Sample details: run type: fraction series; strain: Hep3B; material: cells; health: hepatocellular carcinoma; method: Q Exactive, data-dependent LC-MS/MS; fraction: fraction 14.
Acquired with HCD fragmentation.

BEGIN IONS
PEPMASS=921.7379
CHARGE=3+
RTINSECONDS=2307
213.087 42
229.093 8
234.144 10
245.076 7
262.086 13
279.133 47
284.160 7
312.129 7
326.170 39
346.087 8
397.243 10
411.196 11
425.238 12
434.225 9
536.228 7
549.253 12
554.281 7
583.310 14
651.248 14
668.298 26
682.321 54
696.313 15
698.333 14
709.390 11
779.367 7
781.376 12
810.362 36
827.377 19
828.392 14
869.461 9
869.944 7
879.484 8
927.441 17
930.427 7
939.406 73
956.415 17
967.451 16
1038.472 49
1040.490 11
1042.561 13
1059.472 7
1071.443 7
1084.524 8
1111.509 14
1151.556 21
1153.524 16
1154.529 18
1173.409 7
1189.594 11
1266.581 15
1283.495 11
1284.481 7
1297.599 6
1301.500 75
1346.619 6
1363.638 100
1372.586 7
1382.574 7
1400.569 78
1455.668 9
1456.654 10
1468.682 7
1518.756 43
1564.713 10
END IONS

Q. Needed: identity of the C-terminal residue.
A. Lysine, written K.

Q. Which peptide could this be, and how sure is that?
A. KPEDIDEEDDDVPDLVENFDEASK (99%)

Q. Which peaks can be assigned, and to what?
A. int PD (213.09); y(2) (234.14); int ED (245.08); int PDL (326.17); int DDD (346.09); int VPDL (425.24); y(4) (434.23); b(9)^2 (536.23); y(5) (549.25); int PDLVE (554.28); b(5) (583.31); b(11)^2 (651.25); y(12)^2 (682.32); y(6) (696.31); b(6) (698.33); y(7) (810.36); b(7) (827.38); y(8) (939.41); b(8) (956.42); y(9) (1038.47); b(9) (1071.44); y(10) (1151.56); y(11) (1266.58); b(11)-18 (1283.50); b(11)-17 (1284.48); b(11) (1301.50); y(12)-17 (1346.62); y(12) (1363.64); b(12)-18 (1382.57); b(12) (1400.57)

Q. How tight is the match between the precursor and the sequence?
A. Taking 921.7383 as the calculated m/z, the error equals -0.4 ppm.

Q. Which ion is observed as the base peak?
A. m/z 1363.638 represents y(12), namely the last 12 residues (PDLVENFDEASK), charge 1+.